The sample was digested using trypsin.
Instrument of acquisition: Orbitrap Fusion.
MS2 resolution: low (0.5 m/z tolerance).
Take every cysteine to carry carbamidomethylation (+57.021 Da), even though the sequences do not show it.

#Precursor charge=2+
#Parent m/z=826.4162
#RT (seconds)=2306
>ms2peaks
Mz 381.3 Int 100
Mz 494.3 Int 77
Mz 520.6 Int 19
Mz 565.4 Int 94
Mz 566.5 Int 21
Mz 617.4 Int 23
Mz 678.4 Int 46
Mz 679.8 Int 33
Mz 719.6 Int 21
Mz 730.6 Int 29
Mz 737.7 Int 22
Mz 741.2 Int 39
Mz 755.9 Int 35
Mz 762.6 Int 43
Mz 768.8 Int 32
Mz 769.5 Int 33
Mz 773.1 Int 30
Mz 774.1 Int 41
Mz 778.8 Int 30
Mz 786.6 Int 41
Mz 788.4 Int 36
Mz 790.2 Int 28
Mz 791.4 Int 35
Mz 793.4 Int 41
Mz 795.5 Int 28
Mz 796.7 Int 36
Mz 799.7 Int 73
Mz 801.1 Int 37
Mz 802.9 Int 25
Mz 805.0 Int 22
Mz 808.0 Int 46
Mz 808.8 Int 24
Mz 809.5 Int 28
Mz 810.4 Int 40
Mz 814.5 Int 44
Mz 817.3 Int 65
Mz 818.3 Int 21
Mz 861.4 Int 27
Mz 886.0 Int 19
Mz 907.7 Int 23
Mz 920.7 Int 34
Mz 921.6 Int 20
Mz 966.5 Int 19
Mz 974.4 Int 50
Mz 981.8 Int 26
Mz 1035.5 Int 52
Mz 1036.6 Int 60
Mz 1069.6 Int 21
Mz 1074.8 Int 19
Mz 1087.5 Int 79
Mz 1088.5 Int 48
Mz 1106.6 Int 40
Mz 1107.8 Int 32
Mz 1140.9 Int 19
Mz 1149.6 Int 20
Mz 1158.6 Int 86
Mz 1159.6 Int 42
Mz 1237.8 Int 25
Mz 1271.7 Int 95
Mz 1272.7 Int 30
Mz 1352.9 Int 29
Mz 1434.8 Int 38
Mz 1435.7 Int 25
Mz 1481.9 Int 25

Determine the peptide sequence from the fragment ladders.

Neutral precursor mass: 1650.818 Da, from m/z 826.4162 at charge 2+.

y ladder (C-terminus first), start = water + proton (19.018):
y 381.3: +362.3 = a stretch that the mass alone does not identify
y 494.3: +113.0 = L/I
y 565.4: +71.1 = A
y 678.4: +113.0 = L/I
y 791.4: +113.0 = L/I
y 920.7: +129.3 = E
y 1035.5: +114.8 = D
y 1106.6: +71.1 = A
y 1237.8: +131.2 = M
y 1352.9: +115.1 = D
y 1481.9: +129.0 = E
MH+ exceeds the last y ion by 169.9, corresponding to a mass that would fit A + V, or G + L/I

Take a proton (1.007) as the start and read the b series from the N-terminus:
b 617.4: +616.4 = a stretch that the mass alone does not identify
b 861.4: +244.0 = a mass that would fit D + E, or F + P, or L/I + M, or M(+15.99) + P
b 974.4: +113.0 = L/I
b 1087.5: +113.1 = L/I
b 1158.6: +71.1 = A
b 1271.7: +113.1 = L/I
b 1434.8: +163.1 = Y
Whole peptide (MH+, less water) minus the last b ion: 199.0 = a mass that would fit A + K/Q

The steps fix [gap 169.9]EDMADELLALY[gap 199.0], where a mass stands for residues that they leave open. L = Leu or Ile.

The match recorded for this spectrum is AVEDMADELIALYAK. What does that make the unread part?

169.9 Da is AV, whose residues add up to 170.106.
199.0 Da is AK, whose residues add up to 199.132.
Its calculated mass is 1650.817 Da, and the precursor gives 1650.818.

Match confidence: confident
Marked peaks: y3 +YAK 381.3, y4 +L 494.3, y5 +A 565.4, y6 +I 678.4, y7 +L 791.4, y8 +E 920.7, y9 +D 1035.5, y10 +A 1106.6, y11 +M 1237.8, y12 +D 1352.9, y13 +E 1481.9, b6 617.4, b8 +DE 861.4, b9 +L 974.4, b10 +I 1087.5, b11 +A 1158.6, b12 +L 1271.7, b13 +Y 1434.8, b10-H2O 1069.6, prec-H2O++ 817.3, y5 iso1 566.5, y8 iso1 921.6, b10 iso1 1088.5, y10 iso1 1107.8, b11 iso1 1159.6, b12 iso1 1272.7, b13 iso1 1435.7